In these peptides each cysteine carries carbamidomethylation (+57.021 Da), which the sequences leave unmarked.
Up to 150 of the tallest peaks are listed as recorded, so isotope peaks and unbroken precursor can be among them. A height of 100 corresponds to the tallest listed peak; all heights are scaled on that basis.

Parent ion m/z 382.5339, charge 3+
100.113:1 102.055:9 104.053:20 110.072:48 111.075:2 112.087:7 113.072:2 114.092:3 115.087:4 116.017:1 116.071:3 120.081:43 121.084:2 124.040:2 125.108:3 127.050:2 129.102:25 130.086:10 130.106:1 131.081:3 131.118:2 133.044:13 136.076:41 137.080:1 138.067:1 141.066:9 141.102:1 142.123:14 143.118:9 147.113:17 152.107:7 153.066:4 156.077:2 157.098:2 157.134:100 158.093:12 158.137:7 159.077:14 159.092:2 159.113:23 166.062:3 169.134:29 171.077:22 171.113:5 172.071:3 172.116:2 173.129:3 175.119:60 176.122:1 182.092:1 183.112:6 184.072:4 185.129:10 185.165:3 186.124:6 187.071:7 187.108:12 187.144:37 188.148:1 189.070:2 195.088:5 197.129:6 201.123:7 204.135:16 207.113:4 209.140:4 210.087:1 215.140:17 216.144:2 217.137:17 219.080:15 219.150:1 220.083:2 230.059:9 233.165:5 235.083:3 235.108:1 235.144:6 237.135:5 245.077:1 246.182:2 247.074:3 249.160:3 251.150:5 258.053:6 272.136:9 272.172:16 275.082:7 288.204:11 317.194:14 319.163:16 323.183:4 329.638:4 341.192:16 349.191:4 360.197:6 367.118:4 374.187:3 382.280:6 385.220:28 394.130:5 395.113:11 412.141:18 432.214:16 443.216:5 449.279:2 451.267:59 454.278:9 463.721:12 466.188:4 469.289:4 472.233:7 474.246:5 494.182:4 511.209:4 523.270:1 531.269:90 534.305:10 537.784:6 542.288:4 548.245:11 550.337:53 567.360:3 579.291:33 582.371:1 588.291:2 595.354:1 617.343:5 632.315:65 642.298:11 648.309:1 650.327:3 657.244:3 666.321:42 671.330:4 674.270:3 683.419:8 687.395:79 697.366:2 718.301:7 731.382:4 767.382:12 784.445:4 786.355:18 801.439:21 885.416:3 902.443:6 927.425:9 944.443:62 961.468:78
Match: AICNHVYIR
How sure: very high, 99%
Modified residues: only the fixed ones; Calculated monoisotopic mass: 1144.5811 Da; Error: -1.1 ppm; Intensity explained: 38%; From protein: Retrotransposon hot spot (RHS) protein, putative (3B10.125, D7SGA2); Residues: 280-288; Measured neutral mass: 1144.580 Da; Order not fixed by the main ion series: none
Fragment assignments: y1 +R (175.12); y2 +I (288.20); y3 +Y (451.27); y4 +V (550.34); y5 +H (687.40); y6 +N (801.44); y7 +C (961.47); y8++ +I (537.78); b2 +AI (185.13); y1-NH3 (158.09); y7-NH3 (944.44); a2 (157.13); internal CNH (412.14); internal CNHV (511.21); Imm-H (110.07); Imm-R-NH3 (112.09); Imm-C(cam) (133.04); Imm-Y (136.08); Imm-H M+1 (111.08); Imm-Y M+1 (137.08); a2 M+1 (158.14); y1 M+1 (176.12)

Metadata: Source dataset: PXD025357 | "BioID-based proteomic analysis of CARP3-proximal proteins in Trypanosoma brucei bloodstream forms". Organism(s): Trypanosoma brucei. Enzymatic digestion was performed using trypsin. Which instrument? Q Exactive. Charge deconvolution was applied to those fragments whose charge was readable.